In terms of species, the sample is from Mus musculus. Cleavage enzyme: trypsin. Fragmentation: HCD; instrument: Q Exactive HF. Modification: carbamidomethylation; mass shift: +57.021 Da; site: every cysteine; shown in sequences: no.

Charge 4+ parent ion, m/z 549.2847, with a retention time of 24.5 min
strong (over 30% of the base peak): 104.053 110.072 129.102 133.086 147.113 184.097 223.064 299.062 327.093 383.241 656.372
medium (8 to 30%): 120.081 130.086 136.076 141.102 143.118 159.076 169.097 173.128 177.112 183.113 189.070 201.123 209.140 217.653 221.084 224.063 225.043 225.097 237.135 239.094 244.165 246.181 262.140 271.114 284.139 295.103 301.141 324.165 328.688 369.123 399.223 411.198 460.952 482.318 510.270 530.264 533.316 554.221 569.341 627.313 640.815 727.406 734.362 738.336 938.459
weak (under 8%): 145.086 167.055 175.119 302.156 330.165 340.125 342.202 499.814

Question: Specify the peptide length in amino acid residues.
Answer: The peptide has 20 residues.

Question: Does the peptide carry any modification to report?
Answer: Yes. On the peptide: succinylation on K4.

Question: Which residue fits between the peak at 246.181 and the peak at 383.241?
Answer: Between the peaks lies a gap of 137.060, matching histidine (H), for which the residue mass is 137.059.

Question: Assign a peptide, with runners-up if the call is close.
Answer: MGIK[Succinyl]TVAIHSDVDASSVHVK, probability 99%

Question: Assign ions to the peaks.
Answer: y(1) 147.113, y(2) 246.181, y(3) 383.241, y(5) 569.341, y(6) 656.372, y(6)++ 328.688, y(7) 727.406, y(12)++ 640.815, b(2) 189.070, b(3) 302.156, b(4) 530.264, b(11)++ 627.313, b(13)++ 734.362, y(1)-H2O 129.102, y(1)-NH3 130.086, b(3)-H2O 284.139, internal-SVH 324.165, internal-HSD 340.125, internal-GIK[Succinyl] 399.223, internal-SSVH 411.198, imm. M 104.053, imm. H 110.072

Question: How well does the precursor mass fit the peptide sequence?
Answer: By calculation the m/z is 549.2848, which means an error of -0.1 ppm.